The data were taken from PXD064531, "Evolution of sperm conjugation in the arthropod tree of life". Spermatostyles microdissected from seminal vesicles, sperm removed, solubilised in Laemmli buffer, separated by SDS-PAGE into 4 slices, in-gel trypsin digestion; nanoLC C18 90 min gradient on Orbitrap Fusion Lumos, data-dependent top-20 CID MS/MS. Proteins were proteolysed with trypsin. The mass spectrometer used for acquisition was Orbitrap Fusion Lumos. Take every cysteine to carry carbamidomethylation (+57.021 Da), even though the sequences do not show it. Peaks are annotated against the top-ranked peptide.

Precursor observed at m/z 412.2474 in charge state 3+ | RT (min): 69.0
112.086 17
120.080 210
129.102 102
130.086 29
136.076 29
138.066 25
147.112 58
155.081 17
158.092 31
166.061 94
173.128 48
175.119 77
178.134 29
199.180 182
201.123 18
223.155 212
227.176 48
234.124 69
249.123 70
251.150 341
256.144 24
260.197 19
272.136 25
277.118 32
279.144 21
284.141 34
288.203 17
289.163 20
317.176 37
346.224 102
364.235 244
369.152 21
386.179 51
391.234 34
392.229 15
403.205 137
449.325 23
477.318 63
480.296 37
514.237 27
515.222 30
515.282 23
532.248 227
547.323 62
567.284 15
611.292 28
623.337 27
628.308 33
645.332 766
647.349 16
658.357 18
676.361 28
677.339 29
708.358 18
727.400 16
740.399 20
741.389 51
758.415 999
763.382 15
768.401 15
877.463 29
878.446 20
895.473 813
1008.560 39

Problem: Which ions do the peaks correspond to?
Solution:
175.119,y1 +R
289.163,y2 +N
403.205,y3 +N
532.248,y4 +E
645.332,y5 +L
758.415,y6 +L
895.473,y7 +H
1008.560,y8 +I
227.176,b2 +IL
477.318,b4 +IH
158.092,y1-NH3
272.136,y2-NH3
386.179,y3-NH3
514.237,y4-H2O
515.222,y4-NH3
628.308,y5-NH3
740.399,y6-H2O
741.389,y6-NH3
877.463,y7-H2O
878.446,y7-NH3
199.180,a2
449.325,a4
223.155,internal IH-CO
251.150,internal IH
364.235,internal LIH
112.086,imm R-NH3

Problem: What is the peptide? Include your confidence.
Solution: ILIHLLENNR
Certainty: 0.99